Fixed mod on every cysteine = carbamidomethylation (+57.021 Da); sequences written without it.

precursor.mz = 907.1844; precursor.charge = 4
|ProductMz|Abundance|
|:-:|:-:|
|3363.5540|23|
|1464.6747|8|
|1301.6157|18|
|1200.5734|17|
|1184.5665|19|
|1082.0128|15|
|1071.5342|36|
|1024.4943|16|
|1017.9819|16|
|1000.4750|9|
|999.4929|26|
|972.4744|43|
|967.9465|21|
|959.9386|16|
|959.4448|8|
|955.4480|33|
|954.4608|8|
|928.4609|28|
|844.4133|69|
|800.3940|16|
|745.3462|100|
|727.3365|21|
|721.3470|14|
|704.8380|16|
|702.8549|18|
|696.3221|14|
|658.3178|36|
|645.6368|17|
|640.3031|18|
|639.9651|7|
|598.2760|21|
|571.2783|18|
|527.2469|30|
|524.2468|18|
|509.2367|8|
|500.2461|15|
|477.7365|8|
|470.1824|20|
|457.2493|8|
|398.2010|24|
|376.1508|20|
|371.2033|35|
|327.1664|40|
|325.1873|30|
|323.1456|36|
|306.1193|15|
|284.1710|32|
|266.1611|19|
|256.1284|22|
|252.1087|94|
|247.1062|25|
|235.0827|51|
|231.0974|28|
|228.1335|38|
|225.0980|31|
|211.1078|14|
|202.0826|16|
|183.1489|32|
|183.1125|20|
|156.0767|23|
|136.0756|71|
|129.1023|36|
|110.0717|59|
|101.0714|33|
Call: NHAM[Oxidation]KPINDNKEPLNSDVQYTEVQVSSAESHK
Match confidence: confident
Lower-ranked matches: none
Chemical formula: C152H241N45O56S
Precursor mass error: -0.8 ppm
Bond coverage: 18 of 31
From protein: Platelet endothelial cell adhesion molecule (PECAM1, P16284)
Residues: 671-702
Organism: Homo sapiens
Stretches of unproven order: N1-H2, P6-E12, P13-D17, V18-Q19, H31-K32
Fragment matches: 284.1710: y2, 371.2033: y3, 500.2461: y4, 571.2783: y5, 658.3178: y6, 745.3462: y7, 844.4133: y8, 972.4744: y9, 1071.5342: y10, 1200.5734: y11, 1301.6157: y12, 252.1087: b2, 323.1456: b3, 470.1824: b4, 598.2760: b5, 704.8380: b12^2, 967.9465: b17^2, 645.6368: b17^3, 721.3470: b19^3, 129.1023: y1-H2O, 266.1611: y2-H2O, 727.3365: y7-H2O, 954.4608: y9-H2O, 955.4480: y9-NH3, 477.7365: y9-H2O^2, 235.0827: b2-NH3, 306.1193: b3-NH3, 696.3221: b12-NH3^2, 959.4448: b17-NH3^2, 202.0826: int(NS), 225.0980: int(SH), 228.1335: int(IN), 231.0974: int(TE), 325.1873: int(PIN), 527.2469: int(PLNSD), 101.0714: Q immonium, 110.0717: H immonium, 136.0756: Y immonium, 959.9386: b17-NH3^2 isotope

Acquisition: The sample was taken from Homo sapiens. Conditions of this sample: strain: HUVEC (primary human umbilical vein endothelial cells); material: endothelial cells; treatment: interleukin 1-beta; extract: cytoplasmic fraction; method: Q Exactive, data-dependent acquisition, label-free. Protease used: trypsin. Ion dissociation was performed by HCD.